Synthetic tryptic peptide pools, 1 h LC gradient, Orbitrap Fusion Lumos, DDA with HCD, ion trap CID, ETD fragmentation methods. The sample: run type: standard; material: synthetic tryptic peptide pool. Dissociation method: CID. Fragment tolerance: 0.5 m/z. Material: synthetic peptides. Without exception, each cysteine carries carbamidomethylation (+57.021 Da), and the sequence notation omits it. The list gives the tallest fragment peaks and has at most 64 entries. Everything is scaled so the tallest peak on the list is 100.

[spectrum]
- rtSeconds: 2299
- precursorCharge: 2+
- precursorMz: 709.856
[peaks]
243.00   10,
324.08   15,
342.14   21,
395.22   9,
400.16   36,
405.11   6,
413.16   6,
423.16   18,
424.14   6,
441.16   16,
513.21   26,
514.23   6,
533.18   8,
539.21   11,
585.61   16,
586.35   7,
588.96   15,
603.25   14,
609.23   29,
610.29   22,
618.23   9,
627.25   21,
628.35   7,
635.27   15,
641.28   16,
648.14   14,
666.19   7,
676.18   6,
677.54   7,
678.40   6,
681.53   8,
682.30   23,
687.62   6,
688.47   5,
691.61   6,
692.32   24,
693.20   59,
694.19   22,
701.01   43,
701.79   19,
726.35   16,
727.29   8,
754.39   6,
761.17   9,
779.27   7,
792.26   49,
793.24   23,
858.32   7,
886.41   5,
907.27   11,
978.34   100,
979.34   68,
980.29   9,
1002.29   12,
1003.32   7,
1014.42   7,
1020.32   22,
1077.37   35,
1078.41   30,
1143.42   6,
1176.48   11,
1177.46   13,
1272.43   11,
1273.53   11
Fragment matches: 243.00 (b2), 324.08 (b3-H2O), 342.14 (b3), 405.11 (y3), 413.16 (a4), 423.16 (b4-H2O), 441.16 (b4), 533.18 (y4), 539.21 (y8++), 588.96 (y9++), 609.23 (b5-H2O), 627.25 (b5), 628.35 (b5 13C), 676.18 (y5-NH3), 693.20 (y5), 694.19 (y5 13C), 701.01 (p-H2O++), 726.35 (b6), 727.29 (b6 13C), 792.26 (y6), 793.24 (y6 13C), 858.32 (a7), 886.41 (b7), 978.34 (y7), 979.34 (y7 13C), 1014.42 (b8), 1077.37 (y8), 1078.41 (y8 13C), 1143.42 (b9), 1176.48 (y9), 1272.43 (b10)
Sequences that fit:
#1 EIVVWVCQEEK: 99%
Elemental formula: C63H99N15O20S; Calculated mass: 1417.6912 Da; Matched intensity: 62%; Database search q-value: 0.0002; Precursor neutral mass: 1417.697 Da; Order taken from the database: E1-I2